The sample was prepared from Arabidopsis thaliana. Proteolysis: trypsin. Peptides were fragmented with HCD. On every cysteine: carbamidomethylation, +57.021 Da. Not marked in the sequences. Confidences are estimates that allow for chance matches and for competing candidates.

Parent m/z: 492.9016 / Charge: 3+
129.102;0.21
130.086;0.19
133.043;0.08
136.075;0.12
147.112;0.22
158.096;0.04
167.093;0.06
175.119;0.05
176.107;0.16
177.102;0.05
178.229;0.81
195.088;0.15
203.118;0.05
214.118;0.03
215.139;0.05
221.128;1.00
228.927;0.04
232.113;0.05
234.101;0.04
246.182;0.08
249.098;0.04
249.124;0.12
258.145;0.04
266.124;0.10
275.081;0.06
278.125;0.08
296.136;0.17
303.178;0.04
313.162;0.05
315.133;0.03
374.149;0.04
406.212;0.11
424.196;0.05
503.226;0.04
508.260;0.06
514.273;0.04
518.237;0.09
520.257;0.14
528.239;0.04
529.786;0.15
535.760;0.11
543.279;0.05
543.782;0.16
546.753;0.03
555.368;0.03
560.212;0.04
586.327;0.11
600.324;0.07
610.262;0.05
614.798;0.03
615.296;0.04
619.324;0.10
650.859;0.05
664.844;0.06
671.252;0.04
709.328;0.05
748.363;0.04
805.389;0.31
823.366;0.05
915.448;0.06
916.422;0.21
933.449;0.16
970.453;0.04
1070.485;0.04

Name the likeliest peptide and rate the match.
TFTGHQGEVNCVK
ID confidence: confident, 99%

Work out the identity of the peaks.
221.128 = a2, 805.389 = y7, 147.112 = y1, 129.102 = y1-H2O, 916.422 = y8-NH3, 130.086 = y1-NH3, 296.136 = TGH internal, 933.449 = y8, 195.088 = GH internal, 520.257 = y4, 249.124 = b2, 406.212 = y3, 535.760 = y9²⁺, 266.124 = HQ internal, 619.324 = y5, 246.182 = y2, 278.125 = TGH-H2O internal, 133.043 = imm(C(cam)), 915.448 = y8-H2O, 275.081 = NC internal, 167.093 = GH-CO internal, 424.196 = TGHQ internal, 503.226 = y4-NH3, 748.363 = y6, 615.296 = y11²⁺ 13C, 374.149 = VNC internal, 315.133 = QGE internal, 614.798 = y11²⁺, 214.118 = VN internal

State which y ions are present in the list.
y1, y2, y3, y4, y5, y6, y7, y8, y9 and y11.

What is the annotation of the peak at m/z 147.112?
m/z 147.112, ion y1, the last residue (K), charge 1+.